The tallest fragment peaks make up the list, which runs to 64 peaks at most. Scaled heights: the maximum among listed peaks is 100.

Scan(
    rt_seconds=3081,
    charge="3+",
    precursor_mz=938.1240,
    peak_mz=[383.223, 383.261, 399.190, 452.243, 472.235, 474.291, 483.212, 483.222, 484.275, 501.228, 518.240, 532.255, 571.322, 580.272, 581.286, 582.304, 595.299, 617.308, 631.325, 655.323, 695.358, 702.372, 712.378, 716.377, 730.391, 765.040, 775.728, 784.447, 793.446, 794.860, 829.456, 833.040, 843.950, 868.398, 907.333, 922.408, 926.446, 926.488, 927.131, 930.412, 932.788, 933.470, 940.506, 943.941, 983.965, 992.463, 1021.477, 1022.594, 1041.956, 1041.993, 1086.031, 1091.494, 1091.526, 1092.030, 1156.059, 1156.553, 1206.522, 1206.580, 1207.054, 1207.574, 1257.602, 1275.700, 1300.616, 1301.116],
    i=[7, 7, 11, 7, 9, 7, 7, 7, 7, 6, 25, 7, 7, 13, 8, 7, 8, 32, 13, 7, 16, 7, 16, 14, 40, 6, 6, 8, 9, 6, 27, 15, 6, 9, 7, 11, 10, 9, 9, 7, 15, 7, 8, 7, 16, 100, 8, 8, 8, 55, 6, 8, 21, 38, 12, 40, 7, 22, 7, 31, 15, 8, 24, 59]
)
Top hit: IVSTTEVVPALDDLNSHVTC[Carbamidomethyl]SVYHR
Assignment confidence: 90%
Chemical formula: C121H194N34O41S
Monoisotopic mass: 2811.3861 Da
Mass error: -12.8 ppm
Bonds covered: 9 of 24
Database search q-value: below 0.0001
Measured neutral mass: 2811.350 Da
Stretches of unproven order: I1-V2, S3-T4, A10-H17, T19-R25
Peak identities: 383.22 -> b4-H2O, 484.28 -> b5-H2O, 631.33 -> b6, 712.38 -> b7-H2O, 730.39 -> b7, 829.46 -> b8, 922.41 -> y7, 943.94 -> y16 2+, 983.97 -> y17-NH3 2+, 992.46 -> y17 2+, 1021.48 -> y8, 1041.99 -> y18 2+, 1091.53 -> y19 2+, 1092.03 -> y19 2+ iso1, 1156.06 -> y20 2+, 1206.58 -> y21 2+, 1300.62 -> y23 2+, 1301.12 -> y23 2+ iso1

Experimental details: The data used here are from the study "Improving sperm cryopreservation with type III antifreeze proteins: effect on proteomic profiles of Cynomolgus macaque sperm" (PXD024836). The sample: organism: Macaca fascicularis; material: sperm. The enzyme used for digestion was trypsin. Which instrument? timsTOF Pro.